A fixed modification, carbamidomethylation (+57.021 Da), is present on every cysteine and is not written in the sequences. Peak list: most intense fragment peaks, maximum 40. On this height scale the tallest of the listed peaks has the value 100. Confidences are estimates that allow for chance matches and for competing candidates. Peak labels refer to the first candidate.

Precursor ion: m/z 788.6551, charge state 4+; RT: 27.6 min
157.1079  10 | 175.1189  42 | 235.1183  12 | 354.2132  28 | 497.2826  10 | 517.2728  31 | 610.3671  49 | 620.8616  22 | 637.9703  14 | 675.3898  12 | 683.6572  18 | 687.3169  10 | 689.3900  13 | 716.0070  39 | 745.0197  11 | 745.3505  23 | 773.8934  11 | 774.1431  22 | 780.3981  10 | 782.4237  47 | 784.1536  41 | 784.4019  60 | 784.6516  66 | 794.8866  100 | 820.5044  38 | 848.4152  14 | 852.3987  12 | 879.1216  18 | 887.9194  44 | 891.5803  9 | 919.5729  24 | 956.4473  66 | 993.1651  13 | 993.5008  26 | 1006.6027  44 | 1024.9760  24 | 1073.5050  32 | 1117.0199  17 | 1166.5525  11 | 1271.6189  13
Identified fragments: 157.11: y1-H2O, 175.12: y1, 235.12: internal-PH, 354.21: b7(2+), 497.28: b5, 517.27: y4, 610.37: b6, 620.86: b12(2+), 637.97: y17(3+), 683.66: y18(3+), 689.39: b13(2+), 716.01: y19(3+), 745.02: y20(3+), 745.35: y20(3+) isotope, 782.42: b15(2+), 784.15: parent-H2O(4+), 784.40: parent-NH3(4+), 784.65: parent-NH3(4+) isotope, 794.89: y14(2+), 820.50: b8, 852.40: y15(2+), 879.12: b25(3+), 887.92: y16(2+), 891.58: a9, 919.57: b9, 956.45: y17(2+), 993.17: b28(3+), 993.50: b28(3+) isotope, 1006.60: b10, 1024.98: y18(2+), 1073.51: y19(2+), 1117.02: y20(2+), 1166.55: y21(2+), 1271.62: y23(2+)
Sequence: RPTAAIPIVSPHHADSRPANSSEKDNIDR - 90%
Monoisotopic mass: 3150.5919 Da | Share of listed intensity explained: 93% | Bond coverage: 13 of 28 | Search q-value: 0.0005 | Neutral mass: 3150.591 Da | Order taken from the database: R1-A5, S16-D25, N26-D28

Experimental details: Protease for the digest: trypsin. Source instrument: Orbitrap Fusion.